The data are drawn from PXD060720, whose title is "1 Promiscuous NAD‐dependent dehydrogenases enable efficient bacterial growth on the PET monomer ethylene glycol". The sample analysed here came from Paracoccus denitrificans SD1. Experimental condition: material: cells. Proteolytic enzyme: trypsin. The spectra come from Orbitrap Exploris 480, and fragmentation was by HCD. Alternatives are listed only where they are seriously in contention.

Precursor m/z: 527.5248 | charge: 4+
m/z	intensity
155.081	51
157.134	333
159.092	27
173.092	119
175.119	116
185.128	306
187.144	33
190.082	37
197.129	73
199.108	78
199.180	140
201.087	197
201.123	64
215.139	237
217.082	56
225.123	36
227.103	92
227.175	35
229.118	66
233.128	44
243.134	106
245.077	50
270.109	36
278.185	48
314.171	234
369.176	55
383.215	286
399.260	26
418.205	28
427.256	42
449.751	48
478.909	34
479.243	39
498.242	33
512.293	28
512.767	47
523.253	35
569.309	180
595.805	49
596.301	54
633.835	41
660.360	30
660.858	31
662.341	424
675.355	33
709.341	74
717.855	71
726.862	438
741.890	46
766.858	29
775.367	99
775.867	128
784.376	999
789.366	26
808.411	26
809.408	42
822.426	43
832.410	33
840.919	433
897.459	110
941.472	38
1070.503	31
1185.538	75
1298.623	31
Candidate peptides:
1. LAELIDEGELREQLDHAR: confident, 99%
PTMs: none
Error: -0.2 ppm
From protein: Nicotinate phosphoribosyltransferase (pncB, A1B0C0)
Measured neutral mass: 2106.070 Da
Residues the ladder does not order: L1-A2, R11-L14, H16-A17
Explained peaks:
157.134 → a2+
173.092 → AE-CO internal
175.119 → y1+
185.128 → b2+
199.180 → LI-CO internal
201.087 → AE internal
201.123 → ID-CO internal
215.139 → EL-CO internal
217.082 → DE-CO internal
225.123 → EL-H2O internal
227.175 → LI internal
229.118 → ID internal
243.134 → EL internal
245.077 → DE internal
314.171 → b3+
383.215 → y3+
399.260 → a4+
427.256 → b4+
498.242 → y4+
512.767 → y8++
523.253 → y13+++
569.309 → y9++
633.835 → y10++
662.341 → y11++
717.855 → y12-H2O++
726.862 → y12++
775.367 → y13-H2O++
775.867 → y13-NH3++
784.376 → y13++
832.410 → y14-NH3++
840.919 → y14++
897.459 → y15++